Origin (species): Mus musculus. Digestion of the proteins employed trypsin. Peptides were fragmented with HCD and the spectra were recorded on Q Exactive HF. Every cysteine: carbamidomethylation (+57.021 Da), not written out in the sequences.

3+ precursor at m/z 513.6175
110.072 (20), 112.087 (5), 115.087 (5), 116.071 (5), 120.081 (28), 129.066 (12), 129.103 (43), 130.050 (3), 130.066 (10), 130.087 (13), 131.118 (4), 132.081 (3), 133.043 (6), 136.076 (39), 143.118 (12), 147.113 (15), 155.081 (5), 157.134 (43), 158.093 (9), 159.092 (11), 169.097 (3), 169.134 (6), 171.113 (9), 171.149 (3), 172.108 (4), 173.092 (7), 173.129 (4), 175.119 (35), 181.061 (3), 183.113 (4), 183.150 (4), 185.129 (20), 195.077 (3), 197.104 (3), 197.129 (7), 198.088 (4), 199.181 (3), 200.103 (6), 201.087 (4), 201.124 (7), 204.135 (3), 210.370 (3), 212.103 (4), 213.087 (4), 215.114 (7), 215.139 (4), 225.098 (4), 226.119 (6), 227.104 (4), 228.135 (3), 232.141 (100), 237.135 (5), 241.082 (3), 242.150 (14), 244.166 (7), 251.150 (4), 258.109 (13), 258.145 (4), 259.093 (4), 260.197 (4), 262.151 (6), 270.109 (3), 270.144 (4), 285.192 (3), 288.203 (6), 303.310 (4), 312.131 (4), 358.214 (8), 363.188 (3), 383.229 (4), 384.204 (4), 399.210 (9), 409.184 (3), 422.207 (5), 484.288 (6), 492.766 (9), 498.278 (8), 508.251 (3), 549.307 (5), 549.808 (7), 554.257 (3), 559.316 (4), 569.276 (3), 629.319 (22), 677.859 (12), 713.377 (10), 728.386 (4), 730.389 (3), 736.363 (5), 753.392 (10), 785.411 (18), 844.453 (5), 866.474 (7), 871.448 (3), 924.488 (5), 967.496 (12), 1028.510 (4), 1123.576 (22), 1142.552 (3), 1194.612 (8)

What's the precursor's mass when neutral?
Neutral mass: 1537.831 Da; formula: (m/z − 1.00728) × 3.

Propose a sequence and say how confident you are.
1. LAGAELPGDRVIDGR | secure, 99%

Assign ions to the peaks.
- y1, 175.119
- y2, 232.141
- y5, 559.316
- y6++, 358.214
- y9++, 492.766
- y10++, 549.307
- y13++, 677.859
- y14++, 713.377
- b2, 185.129
- b3, 242.150
- y1-NH3, 158.093
- y2-NH3, 215.114
- y9-NH3, 967.496
- a2, 157.134
- internal-AGA, 200.103
- internal-GAE, 258.109
- internal-PGD, 270.109
- internal-DRVI, 484.288
- Imm-R-NH3, 112.087
- y10++ M+1, 549.808
Probably co-isolated: LAQSNGWGVMVSHR, charge 3, m/z 514.60; its peaks: y3 399.210, y4 498.278, y5 629.319, y6 728.386, y7 785.411, y9 1028.510, y10 1142.552